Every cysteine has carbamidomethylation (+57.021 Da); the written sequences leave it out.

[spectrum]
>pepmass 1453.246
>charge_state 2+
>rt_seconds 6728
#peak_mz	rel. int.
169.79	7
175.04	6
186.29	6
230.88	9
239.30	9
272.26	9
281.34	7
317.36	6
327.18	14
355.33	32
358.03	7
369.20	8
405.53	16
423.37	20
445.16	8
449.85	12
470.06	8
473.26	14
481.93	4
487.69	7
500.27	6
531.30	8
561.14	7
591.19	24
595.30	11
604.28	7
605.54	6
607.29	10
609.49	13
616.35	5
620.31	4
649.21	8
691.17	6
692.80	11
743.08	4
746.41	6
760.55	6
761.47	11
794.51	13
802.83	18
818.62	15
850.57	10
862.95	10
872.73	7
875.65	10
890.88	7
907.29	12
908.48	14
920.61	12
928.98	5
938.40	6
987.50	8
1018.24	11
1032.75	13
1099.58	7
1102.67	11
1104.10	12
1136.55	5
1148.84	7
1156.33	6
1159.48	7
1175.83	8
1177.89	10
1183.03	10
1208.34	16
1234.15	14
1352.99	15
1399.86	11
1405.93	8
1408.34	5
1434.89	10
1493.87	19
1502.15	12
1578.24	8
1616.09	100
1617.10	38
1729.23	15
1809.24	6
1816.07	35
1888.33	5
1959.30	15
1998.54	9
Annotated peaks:
423.37,y(3)+
908.48,y(7)+
1405.93,y(12)+
1616.09,y(14)+
1816.07,y(16)+
355.33,b(4)+
605.54,b(6)+
500.27,b(5)-H2O+
1617.10,y(14)+ 13C
Likeliest peptide: AVIAYSEGVEASLPLPADTLVEQETFR (confidence 90%)
Modifications: none
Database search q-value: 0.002
Protein match: DNA-directed RNA polymerase subunit beta' (rpoC, Q9RVW0)
Residues: 211-237
Protein's organism: Deinococcus radiodurans

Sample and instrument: The proteins underwent trypsin digestion. Fragmentation technique: HCD. MS2 resolution: low (0.5 m/z tolerance).